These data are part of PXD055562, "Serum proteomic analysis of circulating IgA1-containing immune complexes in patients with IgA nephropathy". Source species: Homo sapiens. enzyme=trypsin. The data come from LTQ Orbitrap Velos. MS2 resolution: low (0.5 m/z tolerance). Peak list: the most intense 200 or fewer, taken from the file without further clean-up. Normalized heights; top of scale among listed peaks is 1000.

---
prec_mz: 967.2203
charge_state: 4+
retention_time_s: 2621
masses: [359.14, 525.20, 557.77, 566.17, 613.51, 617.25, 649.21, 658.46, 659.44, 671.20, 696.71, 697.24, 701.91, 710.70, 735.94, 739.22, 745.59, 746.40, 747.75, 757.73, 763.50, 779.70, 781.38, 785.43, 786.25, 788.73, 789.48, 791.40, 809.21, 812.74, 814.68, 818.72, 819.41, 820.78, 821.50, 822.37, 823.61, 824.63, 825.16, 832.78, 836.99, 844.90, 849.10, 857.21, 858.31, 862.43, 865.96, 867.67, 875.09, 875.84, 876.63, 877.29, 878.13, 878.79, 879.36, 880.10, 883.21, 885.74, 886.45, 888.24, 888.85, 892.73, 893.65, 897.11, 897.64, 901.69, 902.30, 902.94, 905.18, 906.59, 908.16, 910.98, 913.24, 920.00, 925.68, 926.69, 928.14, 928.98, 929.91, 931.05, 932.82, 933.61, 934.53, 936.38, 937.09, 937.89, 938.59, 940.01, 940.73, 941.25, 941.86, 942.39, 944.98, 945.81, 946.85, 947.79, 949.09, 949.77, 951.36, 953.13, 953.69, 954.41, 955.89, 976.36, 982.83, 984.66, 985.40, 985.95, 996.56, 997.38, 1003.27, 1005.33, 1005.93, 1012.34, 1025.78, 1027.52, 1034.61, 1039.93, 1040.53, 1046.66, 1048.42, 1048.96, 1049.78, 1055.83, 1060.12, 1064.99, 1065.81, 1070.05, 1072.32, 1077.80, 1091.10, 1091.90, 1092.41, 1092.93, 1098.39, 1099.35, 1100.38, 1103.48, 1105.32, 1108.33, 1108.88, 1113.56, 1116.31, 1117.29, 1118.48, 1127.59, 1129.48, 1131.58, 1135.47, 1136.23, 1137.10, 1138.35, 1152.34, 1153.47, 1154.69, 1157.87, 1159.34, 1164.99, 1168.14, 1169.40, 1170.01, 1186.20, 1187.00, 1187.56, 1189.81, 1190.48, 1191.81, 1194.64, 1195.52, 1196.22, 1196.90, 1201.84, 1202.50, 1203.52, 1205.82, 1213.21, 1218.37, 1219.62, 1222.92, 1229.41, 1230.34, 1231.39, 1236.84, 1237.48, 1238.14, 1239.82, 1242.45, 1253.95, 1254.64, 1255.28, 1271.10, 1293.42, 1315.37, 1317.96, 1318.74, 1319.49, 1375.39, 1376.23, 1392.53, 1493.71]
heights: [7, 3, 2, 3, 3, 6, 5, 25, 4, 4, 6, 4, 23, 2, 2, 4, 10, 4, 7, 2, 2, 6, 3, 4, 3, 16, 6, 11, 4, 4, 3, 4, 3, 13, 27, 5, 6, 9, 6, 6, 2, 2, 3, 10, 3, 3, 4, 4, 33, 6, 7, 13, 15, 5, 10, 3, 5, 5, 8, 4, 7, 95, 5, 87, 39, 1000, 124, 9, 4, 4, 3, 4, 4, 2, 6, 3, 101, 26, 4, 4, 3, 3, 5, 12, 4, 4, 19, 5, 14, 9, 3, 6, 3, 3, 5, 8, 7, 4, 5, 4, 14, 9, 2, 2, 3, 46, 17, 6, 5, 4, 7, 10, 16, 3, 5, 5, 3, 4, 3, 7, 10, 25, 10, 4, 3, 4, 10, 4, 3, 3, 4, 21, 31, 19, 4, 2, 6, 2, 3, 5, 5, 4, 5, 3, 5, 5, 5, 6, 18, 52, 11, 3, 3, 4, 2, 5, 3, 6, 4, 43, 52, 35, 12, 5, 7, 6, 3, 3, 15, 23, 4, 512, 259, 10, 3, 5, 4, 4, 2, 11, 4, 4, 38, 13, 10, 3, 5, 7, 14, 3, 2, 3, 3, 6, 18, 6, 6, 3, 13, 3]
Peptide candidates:
1. NFPPSQDASGDLYTTSSQLTLPATQCLAGKSVTCHVK (prob. 90%)
Protein: Immunoglobulin heavy constant alpha 1 (IGHA1, P01876)
Location: 52-88
Organism: Homo sapiens
Observed mass: 3864.852 Da
Interpreted peaks:
y8	901.69
y34^3+	1170.01
y35^3+	1202.50